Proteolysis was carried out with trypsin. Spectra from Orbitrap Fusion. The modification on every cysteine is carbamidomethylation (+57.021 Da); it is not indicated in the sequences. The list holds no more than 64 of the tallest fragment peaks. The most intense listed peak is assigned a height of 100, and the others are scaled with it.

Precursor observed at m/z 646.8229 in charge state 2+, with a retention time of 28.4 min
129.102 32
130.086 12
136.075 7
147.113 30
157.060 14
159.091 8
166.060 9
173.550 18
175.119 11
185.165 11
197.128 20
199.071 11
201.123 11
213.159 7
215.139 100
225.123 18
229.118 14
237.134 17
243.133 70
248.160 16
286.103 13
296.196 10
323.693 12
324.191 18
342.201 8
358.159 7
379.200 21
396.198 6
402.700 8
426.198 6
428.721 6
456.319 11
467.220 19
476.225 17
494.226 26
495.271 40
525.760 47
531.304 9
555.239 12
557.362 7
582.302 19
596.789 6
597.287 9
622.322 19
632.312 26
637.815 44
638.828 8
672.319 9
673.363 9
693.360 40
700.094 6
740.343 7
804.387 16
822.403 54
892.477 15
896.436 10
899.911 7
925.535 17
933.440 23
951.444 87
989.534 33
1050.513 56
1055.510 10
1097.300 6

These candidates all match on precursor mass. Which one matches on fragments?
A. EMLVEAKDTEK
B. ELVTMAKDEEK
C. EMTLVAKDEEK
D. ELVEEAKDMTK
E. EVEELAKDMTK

D
Count of matched b and y ions: 2 for A, 8 for B, 2 for C, 14 for D and 9 for E.

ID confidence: 99%
Peaks accounted for: 215.139 is a2 | 951.444 is y8 | 243.133 is b2 | 1050.513 is y9 | 822.403 is y7 | 525.760 is y9(2+) | 637.815 is p-H2O(2+) | 693.360 is y6 | 129.102 is y1-H2O | 147.113 is y1 | 494.226 is y4 | 933.440 is y8-H2O | 379.200 is y3 | 582.302 is y10(2+) | 467.220 is y8-H2O(2+) | 622.322 is y5 | 225.123 is b2-H2O | 324.191 is b3-H2O | 476.225 is y8(2+) | 804.387 is y7-H2O | 248.160 is y2 | 229.118 is int(VE) | 130.086 is y1-NH3 | 185.165 is int(LV-CO) | 201.123 is int(VE-CO) | 896.436 is b8-H2O | 402.700 is y7-H2O(2+) | 342.201 is b3 | 213.159 is int(LV) | 358.159 is int(VEE)